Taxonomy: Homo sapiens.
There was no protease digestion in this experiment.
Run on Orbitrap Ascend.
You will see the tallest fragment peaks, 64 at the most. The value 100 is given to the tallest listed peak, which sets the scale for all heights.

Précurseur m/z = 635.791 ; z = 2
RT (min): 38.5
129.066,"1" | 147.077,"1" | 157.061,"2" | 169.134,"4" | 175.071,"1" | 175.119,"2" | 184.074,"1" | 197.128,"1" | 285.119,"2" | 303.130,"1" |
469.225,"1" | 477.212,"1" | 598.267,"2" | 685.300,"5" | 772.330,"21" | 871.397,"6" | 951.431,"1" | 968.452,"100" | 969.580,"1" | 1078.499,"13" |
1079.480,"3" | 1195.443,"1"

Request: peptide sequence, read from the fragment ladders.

Precursor m/z = 635.791, charge = 2+, neutral mass = 1269.567 Da.

Start at 19.018 (water plus a proton) and follow the y series from the C-terminus:
y1 175.119: +156.101 = R
y3 469.225: +294.106 = perhaps F + M(+15.99), or M + Y (order unknown)
y4 598.267: +129.042 = E
y5 685.300: +87.033 = S
y6 772.330: +87.030 = S
y7 871.397: +99.067 = V
y8 968.452: +97.055 = P
Taking the last y ion from MH+ leaves 302.12 = a gap that this step does not resolve

b series, N-terminal end first, starting from the mass of a proton (1.007):
b2 175.071: +174.064 = perhaps A + C, or S + S (order unknown)
b3 303.130: +128.059 = Q

Combined: [gap 174.064]QPVSSE[gap 294.106]R. These steps give only the mass of each gap.

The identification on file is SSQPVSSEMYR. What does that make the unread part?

- SS: calculated 174.064, observed 174.064
- MY: calculated 294.104, observed 294.106
Calculated mass 1269.566 Da; observed 1269.567 Da.

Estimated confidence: confident, 99%
Annotation:
* 147.077 = a2
* 157.061 = b2-H2O
* 169.134 = internal PV-CO
* 175.071 = b2
* 175.119 = y1
* 197.128 = internal PV
* 285.119 = b3-H2O
* 303.130 = b3
* 469.225 = y3
* 598.267 = y4
* 685.300 = y5
* 772.330 = y6
* 871.397 = y7
* 951.431 = y8-NH3
* 968.452 = y8
* 1078.499 = y9-H2O
* 1079.480 = y9-NH3